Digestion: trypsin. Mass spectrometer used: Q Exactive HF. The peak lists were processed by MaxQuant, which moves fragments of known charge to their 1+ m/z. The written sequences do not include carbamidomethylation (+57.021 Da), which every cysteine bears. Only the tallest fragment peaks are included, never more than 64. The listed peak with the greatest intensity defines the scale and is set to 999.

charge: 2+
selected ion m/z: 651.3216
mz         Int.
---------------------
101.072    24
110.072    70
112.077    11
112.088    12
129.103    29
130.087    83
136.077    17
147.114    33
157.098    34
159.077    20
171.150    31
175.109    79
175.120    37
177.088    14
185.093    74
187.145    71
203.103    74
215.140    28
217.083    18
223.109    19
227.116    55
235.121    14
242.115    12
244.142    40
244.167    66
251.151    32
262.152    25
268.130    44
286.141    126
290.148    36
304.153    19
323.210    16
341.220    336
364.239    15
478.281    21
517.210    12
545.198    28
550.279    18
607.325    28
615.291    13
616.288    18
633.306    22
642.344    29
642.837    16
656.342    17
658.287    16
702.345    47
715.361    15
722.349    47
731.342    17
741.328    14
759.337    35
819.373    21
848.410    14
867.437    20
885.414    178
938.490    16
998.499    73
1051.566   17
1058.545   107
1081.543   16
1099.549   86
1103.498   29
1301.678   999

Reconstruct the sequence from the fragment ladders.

For the precursor at m/z 651.3216 in charge state 2+, the neutral mass is 1300.629 Da.

y series, read from the C-terminus, beginning at water plus a proton (19.018):
y1 147.114: +128.096 = K
y2 244.167: +97.053 = P
y3 341.220: +97.053 = P
y4 478.281: +137.061 = H
y5 607.325: +129.044 = E
y6 722.349: +115.024 = D
y7 885.414: +163.065 = Y
y8 998.499: +113.085 = L/I
y9 1099.549: +101.050 = T
Last y ion to MH+: 202.09 = a gap that fits A + M, or T + T (order open)

b series, read from the N-terminus, starting from a proton (1.007):
b2 203.103: +202.096 = a gap that fits A + M, or T + T (order open)
b3 304.153: +101.050 = T

Reading, N- to C-terminus: {202.096}TLYDEHPPK (unresolved stretches are given as masses). Mass does not tell L from I, so L stands for either.

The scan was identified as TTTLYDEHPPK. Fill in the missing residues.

Gap 202.096 -> TT (202.095)
The peptide's calculated mass is 1300.630 Da.

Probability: 0.99
Peak labels:
  110.072 Imm-H
  129.103 y1-H2O
  130.087 y1-NH3
  136.077 Imm-Y
  147.114 y1
  175.109 a2
  185.093 b2-H2O
  187.145 TL-CO internal
  203.103 b2
  215.140 TL internal
  235.121 HP internal
  244.167 y2
  286.141 b3-H2O
  304.153 b3
  323.210 y3-H2O
  341.220 y3
  478.281 y4
  545.198 YDEH internal
  550.279 y9^2+
  607.325 y5
  722.349 y6
  885.414 y7
  998.499 y8
  1081.543 y9-H2O
  1099.549 y9